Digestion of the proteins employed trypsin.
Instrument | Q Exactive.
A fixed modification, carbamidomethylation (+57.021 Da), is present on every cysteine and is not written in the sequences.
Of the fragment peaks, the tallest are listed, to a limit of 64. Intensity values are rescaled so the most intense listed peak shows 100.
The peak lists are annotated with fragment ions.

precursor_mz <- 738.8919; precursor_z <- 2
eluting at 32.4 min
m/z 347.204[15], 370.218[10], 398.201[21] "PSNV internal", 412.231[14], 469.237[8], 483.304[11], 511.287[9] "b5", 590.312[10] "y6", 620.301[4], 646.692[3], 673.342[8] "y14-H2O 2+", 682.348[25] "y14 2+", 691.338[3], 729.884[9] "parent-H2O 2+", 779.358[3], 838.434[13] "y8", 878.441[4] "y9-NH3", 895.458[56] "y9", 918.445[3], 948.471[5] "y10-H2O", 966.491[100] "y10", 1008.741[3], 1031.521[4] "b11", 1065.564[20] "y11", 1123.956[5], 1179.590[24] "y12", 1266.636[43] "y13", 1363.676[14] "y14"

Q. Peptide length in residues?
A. 15 residues.

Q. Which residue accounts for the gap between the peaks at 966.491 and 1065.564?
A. The step is 99.073; valine (V) has residue mass 99.068 and matches it.

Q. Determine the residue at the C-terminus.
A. K, that is, lysine.

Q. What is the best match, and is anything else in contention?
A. LPSNVAGTFSGVAEK
Estimated probability: 99%

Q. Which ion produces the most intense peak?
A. mz=966.491; ion=y10; description=the last 10 residues (AGTFSGVAEK), charge 1+